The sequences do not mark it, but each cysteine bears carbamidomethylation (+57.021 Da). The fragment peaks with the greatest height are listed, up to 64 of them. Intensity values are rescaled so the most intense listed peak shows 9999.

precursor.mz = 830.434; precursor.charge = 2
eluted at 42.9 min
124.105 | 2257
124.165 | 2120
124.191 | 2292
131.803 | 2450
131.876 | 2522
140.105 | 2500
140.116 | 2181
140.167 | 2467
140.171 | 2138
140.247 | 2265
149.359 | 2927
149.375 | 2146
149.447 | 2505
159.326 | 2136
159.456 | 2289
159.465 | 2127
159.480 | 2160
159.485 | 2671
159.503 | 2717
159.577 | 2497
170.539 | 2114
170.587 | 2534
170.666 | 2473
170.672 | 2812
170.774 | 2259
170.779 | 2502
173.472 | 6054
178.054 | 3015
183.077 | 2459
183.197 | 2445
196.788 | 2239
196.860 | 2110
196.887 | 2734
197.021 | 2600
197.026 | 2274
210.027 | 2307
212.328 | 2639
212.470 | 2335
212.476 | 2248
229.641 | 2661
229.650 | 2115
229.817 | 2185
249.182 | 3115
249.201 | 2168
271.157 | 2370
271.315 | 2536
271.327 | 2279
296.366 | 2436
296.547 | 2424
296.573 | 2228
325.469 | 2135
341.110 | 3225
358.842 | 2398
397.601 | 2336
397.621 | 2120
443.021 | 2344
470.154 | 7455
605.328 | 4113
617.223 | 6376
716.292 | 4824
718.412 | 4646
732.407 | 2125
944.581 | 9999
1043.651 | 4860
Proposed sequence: [Gln->pyro-Glu]-QGGDEFVLLLTEISR (90%)
Formula: C74H118N18O25
Theoretical neutral mass: 1658.8516 Da
Matched intensity: 25%
Cleavages seen: 6 of 14
Species: Kuenenia stuttgartiensis
Measured neutral mass: 1658.853 Da
Matched peaks:
  605.33 y_5
  718.41 y_6
  944.58 y_8
  1043.65 y_9
  341.11 b_4
  470.15 b_5
  617.22 b_6
  716.29 b_7

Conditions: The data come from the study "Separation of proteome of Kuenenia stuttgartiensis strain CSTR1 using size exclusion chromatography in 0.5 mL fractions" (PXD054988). The sample material stems from Candidatus Kuenenia stuttgartensis. Conditions of this sample: run type: fraction series; strain: CSTR1; material: cell extract; extract: size exclusion fraction F4 (0.5 mL); fraction: F4. The proteins had been digested by trypsin. Instrument: Orbitrap Fusion (fragmentation by HCD).